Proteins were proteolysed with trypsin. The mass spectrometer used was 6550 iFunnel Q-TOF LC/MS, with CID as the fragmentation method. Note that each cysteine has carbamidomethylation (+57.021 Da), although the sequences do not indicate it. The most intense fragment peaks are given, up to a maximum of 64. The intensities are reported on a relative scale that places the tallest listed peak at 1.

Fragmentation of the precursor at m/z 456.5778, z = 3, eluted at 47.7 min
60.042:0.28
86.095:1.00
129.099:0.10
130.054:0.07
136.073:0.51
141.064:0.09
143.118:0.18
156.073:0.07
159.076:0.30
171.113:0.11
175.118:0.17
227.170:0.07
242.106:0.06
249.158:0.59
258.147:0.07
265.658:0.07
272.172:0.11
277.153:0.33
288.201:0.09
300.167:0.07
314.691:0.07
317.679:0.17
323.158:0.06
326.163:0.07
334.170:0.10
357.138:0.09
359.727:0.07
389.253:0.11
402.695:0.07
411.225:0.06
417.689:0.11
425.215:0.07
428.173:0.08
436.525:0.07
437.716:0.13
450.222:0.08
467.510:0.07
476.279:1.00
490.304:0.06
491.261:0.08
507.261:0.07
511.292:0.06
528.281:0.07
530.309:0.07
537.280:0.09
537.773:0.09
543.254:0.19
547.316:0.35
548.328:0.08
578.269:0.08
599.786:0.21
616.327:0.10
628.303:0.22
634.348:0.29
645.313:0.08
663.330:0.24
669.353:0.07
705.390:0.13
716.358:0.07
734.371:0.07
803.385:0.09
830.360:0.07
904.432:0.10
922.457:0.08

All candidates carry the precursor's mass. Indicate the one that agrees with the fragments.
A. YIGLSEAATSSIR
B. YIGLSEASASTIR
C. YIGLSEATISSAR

B = YIGLSEASASTIR. Matched fragment ions of the b and y series: 9 for A, 12 for B and 8 for C.

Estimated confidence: 0.99
Peak labels:
imm(L/I)	86.095
imm(Y)	136.073
AS-H2O internal	141.064
IG-CO internal	143.118
AS internal	159.076
IG internal	171.113
y1	175.118
a2	249.158
b2	277.153
y2	288.201
y6 2+	317.679
b3	334.170
y3	389.253
y4	476.279
y11-H2O 2+	537.280
y11-NH3 2+	537.773
y5	547.316
y6	634.348
b6-H2O	645.313
b6	663.330
y7	705.390
b7-H2O	716.358
b7	734.371
b8-H2O	803.385
y9-NH3	904.432